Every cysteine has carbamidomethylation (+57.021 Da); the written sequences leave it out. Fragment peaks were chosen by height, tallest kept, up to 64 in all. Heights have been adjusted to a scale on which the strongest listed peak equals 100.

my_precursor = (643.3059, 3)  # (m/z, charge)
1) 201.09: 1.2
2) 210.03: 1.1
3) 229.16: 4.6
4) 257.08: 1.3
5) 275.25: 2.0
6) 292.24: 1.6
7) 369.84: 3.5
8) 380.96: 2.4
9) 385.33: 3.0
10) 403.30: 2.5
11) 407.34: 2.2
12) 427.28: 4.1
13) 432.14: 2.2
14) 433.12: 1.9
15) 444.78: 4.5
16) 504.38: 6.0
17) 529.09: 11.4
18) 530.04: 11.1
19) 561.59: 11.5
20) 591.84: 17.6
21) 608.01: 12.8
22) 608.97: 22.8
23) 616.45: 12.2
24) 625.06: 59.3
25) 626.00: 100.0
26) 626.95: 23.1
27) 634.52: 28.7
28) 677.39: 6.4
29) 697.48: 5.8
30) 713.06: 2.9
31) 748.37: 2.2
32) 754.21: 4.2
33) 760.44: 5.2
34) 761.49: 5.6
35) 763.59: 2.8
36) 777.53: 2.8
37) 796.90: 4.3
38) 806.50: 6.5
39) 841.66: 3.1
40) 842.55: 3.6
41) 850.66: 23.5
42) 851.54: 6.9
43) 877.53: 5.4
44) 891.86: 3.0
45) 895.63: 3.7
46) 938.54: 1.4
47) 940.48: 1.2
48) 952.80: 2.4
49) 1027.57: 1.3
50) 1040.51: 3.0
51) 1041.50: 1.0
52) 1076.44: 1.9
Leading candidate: LDPTSYEAYQQQTQQK (confidence 99%)
Modified residues: none | Precursor error: -0.0 ppm | Intensity explained: 42% | Cleavages seen: 10 of 15 | Neutral mass: 1926.896 Da
Annotated peaks:
- b2, 229.16
- y2, 275.25
- y6 2+, 380.96
- y3-H2O, 385.33
- y3, 403.30
- b4, 427.28
- y7 2+, 444.78
- y4, 504.38
- y9 2+, 561.59
- y10 2+, 626.00
- b6, 677.39
- b12 2+, 713.06
- y6, 760.44
- b13 2+, 763.59
- b7, 806.50
- y14 2+, 850.66
- b8, 877.53
- b9, 1040.51
- b9 isotope, 1041.50

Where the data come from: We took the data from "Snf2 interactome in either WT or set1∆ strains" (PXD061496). This sample is of Saccharomyces cerevisiae origin. The peptides result from digestion with trypsin. Instrument | Orbitrap Fusion. Fragments were measured at unit resolution, so match them within 0.5 m/z.